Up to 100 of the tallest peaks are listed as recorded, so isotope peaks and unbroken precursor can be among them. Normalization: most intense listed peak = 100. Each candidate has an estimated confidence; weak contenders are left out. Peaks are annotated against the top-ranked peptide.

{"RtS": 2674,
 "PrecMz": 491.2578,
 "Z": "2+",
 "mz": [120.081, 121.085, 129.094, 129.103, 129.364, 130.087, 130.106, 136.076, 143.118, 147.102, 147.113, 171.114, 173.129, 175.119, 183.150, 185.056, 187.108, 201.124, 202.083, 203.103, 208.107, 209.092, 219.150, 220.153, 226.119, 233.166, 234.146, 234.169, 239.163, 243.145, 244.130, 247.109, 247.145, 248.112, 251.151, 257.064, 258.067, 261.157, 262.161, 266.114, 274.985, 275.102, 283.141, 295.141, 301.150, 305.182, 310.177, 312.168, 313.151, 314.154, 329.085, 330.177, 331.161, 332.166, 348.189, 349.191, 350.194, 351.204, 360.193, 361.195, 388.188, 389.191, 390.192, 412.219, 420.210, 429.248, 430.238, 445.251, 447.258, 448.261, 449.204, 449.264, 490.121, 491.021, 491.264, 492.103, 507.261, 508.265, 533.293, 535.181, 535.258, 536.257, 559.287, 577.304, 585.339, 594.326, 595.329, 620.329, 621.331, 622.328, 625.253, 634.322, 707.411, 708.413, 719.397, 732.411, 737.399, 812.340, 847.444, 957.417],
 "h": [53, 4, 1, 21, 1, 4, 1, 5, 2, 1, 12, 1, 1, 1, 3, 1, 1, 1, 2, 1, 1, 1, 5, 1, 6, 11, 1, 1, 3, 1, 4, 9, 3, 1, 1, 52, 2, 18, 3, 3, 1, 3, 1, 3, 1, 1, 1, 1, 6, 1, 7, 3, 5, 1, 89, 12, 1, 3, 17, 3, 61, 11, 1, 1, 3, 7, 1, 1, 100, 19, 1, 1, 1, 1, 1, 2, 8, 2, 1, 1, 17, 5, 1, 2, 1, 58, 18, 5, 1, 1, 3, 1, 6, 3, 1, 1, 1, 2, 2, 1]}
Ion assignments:
ion	m/z
y1 +K	147.11
y2 +N	261.16
y3 +S	348.19
y4 +V	447.26
y5 +F	594.33
y6 +L	707.41
b2 +(pyro)-QY	275.10
b3 +L	388.19
b4 +F	535.26
b5 +V	634.32
y1-H2O	129.10
y1-NH3	130.09
y2-H2O	243.15
y2-NH3	244.13
y3-H2O	330.18
y3-NH3	331.16
y4-H2O	429.25
y5-NH3	577.30
a2	247.11
a3	360.19
a4	507.26
internal VS	187.11
internal SN	202.08
internal FV-CO	219.15
internal FV	247.15
internal VSN-H2O	283.14
internal VSN	301.15
imm. F	120.08
imm. Y	136.08
imm. F M+1	121.09
y1-H2O M+1	130.11
internal FV-CO M+1	220.15
a2 M+1	248.11
y2 M+1	262.16
y3-NH3 M+1	332.17
y3 M+1	349.19
y3 M+2	350.19
a3 M+1	361.20
b3 M+1	389.19
b3 M+2	390.19
y4 M+1	448.26
y4 M+2	449.26
a4 M+1	508.27
b4 M+1	536.26
y5 M+1	595.33
y6 M+1	708.41
Candidates, best first:
1. (pyro)-QYLFVSNK, probability 99%
Elemental formula: C47H68N10O13
Precursor mass error: +4.4 ppm
Intensity explained: 80%
Bond coverage: 6 of 7
From protein: Conserved oligomeric Golgi complex subunit 3 (COG3, Q96JB2)
Position in protein: 161-168
Protein's organism: Homo sapiens
Neutral mass: 980.501 Da
Order not shown by the fragments: Q1-Y2

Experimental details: Taxonomy: Homo sapiens. Digest: trypsin. Dissociation method: HCD.